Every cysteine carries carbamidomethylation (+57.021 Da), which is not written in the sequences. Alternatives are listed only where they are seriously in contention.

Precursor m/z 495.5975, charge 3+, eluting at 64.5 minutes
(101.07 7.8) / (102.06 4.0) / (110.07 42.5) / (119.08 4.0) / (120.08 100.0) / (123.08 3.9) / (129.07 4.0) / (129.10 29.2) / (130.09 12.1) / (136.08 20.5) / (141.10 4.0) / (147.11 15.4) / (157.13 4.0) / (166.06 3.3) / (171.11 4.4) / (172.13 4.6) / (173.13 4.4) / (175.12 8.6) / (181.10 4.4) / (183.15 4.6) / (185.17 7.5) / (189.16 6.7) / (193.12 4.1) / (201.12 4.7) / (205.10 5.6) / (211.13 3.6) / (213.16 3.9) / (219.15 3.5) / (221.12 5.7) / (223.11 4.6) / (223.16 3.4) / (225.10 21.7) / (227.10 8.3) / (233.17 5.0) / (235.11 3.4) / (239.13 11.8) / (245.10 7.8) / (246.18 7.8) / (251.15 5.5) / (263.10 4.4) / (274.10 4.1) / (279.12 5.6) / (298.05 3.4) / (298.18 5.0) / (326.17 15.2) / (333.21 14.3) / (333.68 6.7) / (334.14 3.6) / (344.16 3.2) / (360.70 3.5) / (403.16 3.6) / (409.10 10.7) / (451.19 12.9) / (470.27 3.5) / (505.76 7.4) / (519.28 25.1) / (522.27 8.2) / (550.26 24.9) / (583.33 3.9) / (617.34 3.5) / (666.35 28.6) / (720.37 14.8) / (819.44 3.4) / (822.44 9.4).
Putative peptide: SHPEVIGVFGESVK
Reliability: confident
Formula: C67H105N17O21 | Mass error: +2.4 ppm | Intensity explained: 68% | Bonds covered: 10 of 13 | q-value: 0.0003 | Source protein: Mitochondrial import inner membrane translocase subunit Tim21 (TIMM21, Q9BVV7) | Location: 151-164 | Precursor neutral mass: 1483.771 Da | Order not shown by the fragments: S1-H2, P3-E4, G10-E11
What each peak is: 102.06 immonium E | 110.07 immonium H | 120.08 immonium F | 129.10 y1-H2O | 130.09 y1-NH3 | 147.11 y1 | 171.11 int(IG) | 185.17 int(VI-CO) | 205.10 int(FG) | 213.16 int(VI) | 225.10 b2 | 227.10 int(PE) | 246.18 y2 | 274.10 int(GES) | 326.17 int(PEV) | 333.21 y3 | 333.68 y6 2+ | 334.14 int(FGE) | 451.19 b4 | 519.28 y5 | 522.27 a5 | 550.26 b5 | 666.35 y6 | 720.37 b7 | 819.44 b8 | 822.44 y8

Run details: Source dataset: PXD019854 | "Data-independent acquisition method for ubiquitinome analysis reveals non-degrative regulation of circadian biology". The sample was sourced from Homo sapiens. Sample details: strain: U2OS; material: cells; treatment: MG132 (proteasome inhibitor); dose: 10 µM; time: 4 h; medium: DMEM with 10% fetal bovine serum; extract: diGly (K-ε-GG) antibody enrichment; fraction: pool P2. Protein cleavage by trypsin. Spectra were recorded on Q Exactive using HCD fragmentation.